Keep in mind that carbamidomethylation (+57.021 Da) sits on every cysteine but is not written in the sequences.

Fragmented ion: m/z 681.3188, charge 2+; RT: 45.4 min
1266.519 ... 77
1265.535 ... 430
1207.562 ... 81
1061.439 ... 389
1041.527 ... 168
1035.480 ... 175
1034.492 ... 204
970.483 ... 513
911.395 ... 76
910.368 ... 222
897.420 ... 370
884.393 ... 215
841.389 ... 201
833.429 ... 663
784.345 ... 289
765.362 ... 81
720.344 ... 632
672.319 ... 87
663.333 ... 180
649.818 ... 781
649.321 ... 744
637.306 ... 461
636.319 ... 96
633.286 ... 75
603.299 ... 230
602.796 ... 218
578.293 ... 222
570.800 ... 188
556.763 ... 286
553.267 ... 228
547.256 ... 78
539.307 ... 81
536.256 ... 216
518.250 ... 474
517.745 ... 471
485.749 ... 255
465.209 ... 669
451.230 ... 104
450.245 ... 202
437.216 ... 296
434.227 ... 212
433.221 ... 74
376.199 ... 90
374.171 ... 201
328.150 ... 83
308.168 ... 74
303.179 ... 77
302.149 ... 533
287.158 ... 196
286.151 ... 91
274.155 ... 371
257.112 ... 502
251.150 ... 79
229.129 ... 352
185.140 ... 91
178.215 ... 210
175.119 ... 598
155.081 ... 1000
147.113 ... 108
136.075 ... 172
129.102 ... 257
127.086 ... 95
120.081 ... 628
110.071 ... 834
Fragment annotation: y1 +R 175.119; y3 +FE 451.230; y4 +W 637.306; y5 +M[Oxidation] 784.345; y6 +L 897.420; y7 +H 1034.492; y7^2 517.745; y8^2 +A 553.267; y9^2 +V 602.796; b2 +[Acetyl]-DV 257.112; b3 +A 328.150; b4 +H 465.209; b5 +L 578.293; b7 +M[Oxidation]W 911.395; y2-H2O 286.151; y3-H2O 433.221; y5-CH4SO 720.344; y6-CH4SO 833.429; y7-CH4SO 970.483; y7-CH4SO^2 485.749; y8-CH4SO 1041.527; y9-CH4SO^2 570.800; a4 437.216; parent-CH4SO^2 649.321; parent-H2O^2 672.319; VAH internal 308.168; imm(H) 110.071; imm(F) 120.081; y7^2 iso1 518.250; y9^2 iso1 603.299; parent-CH4SO^2 iso1 649.818; y7 iso1 1035.480
Possible peptides:
- [Acetyl]-DVAHLM[Oxidation]WFER, 80%

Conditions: Sample conditions: run type: standard; material: synthetic tryptic peptide pool. MS instrument: Orbitrap Fusion ETD | fragmentation: HCD. No biological sample was used; the peptides were synthesised.